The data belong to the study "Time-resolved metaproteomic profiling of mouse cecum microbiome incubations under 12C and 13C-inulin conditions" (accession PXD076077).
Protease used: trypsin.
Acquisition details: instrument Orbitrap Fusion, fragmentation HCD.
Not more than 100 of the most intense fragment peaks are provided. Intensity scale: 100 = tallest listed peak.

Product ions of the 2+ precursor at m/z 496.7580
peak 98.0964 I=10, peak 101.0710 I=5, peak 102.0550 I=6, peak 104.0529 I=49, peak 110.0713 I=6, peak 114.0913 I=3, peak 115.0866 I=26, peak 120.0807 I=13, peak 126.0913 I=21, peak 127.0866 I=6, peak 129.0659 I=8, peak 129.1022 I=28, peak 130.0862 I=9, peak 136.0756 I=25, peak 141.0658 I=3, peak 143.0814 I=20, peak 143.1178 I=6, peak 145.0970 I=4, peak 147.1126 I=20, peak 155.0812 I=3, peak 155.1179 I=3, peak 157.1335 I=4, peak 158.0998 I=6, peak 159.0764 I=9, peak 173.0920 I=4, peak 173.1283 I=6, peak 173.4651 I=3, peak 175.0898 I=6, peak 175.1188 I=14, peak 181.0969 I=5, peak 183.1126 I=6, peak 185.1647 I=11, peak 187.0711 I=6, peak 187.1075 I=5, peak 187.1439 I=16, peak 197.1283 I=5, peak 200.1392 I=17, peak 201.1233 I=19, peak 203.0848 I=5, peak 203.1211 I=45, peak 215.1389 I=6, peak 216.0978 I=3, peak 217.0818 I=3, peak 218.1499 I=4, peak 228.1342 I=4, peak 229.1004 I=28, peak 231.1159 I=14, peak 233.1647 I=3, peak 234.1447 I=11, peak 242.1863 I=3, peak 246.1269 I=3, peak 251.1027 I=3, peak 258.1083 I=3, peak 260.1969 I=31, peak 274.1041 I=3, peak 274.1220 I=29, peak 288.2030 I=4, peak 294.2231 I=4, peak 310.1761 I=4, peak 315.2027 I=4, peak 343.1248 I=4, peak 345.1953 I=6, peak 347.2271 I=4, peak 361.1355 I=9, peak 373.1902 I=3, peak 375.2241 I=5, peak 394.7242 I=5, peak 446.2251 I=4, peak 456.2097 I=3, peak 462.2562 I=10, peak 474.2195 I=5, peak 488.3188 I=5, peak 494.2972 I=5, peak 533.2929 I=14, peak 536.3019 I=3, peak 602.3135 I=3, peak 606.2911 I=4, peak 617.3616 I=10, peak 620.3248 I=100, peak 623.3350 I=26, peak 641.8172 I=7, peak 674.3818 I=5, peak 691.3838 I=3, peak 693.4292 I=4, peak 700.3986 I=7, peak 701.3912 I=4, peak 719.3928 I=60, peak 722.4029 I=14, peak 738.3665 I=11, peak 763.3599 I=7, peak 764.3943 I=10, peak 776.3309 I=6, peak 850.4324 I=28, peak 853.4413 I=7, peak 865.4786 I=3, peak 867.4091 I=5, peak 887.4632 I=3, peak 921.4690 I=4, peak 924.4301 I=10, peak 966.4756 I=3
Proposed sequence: AAMVSASDLK (very strong, 99%)
Modified residues: none
Elemental formula: C41H73N11O15S
Monoisotopic mass: 991.5008 Da
Explained intensity: 43%
Bond coverage: 9 of 9
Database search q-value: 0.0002
Order not fixed by the main ion series: none
Annotated peaks: imm(M) at 104.0529, a2 at 115.0866, y1-H2O at 129.1022, y1-NH3 at 130.0862, b2 at 143.0814, y1 at 147.1126, y2-H2O at 242.1863, a3 at 246.1269, y2 at 260.1969, internal ASD at 274.1041, b3 at 274.1220, a4 at 345.1953, internal SASD at 361.1355, b4 at 373.1902, y3 at 375.2241, y4 at 462.2562, y5 at 533.2929, y6-H2O at 602.3135, y6 at 620.3248, y7 at 719.3928, y8 at 850.4324, y9 at 921.4690